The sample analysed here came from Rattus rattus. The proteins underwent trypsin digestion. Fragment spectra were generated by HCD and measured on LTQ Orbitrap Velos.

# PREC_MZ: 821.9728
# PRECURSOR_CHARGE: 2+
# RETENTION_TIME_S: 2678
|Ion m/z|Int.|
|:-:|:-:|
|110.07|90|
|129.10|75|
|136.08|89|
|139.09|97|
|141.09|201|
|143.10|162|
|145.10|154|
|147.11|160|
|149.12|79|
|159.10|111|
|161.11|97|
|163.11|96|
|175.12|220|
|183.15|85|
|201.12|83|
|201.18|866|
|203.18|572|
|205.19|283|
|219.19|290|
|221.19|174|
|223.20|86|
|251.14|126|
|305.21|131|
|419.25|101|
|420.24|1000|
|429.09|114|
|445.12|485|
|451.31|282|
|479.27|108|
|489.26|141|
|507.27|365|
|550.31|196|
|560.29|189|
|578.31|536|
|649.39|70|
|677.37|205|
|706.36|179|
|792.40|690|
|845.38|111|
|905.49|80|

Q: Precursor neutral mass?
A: 1641.931 Da, calculated as (m/z − 1.00728) × 2.

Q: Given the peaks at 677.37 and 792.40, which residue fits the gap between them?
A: The interval measures 115.03 and matches aspartate (D), residue mass 115.03.

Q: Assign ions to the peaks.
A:
y1 +K(itraq8) 451.31
b1 +(itraq8)-D 420.24
b2 +S 507.27
b3 +A 578.31
b4 +V 677.37
b5 +D 792.40
b6 +L 905.49
b2-H2O 489.26
b3-H2O 560.29
a2 479.27
a3 550.31
a4 649.39
LS internal 201.12
tag ion 305.21

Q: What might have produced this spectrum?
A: (itraq8)-DSAVDLSSLK(itraq8) (0.99)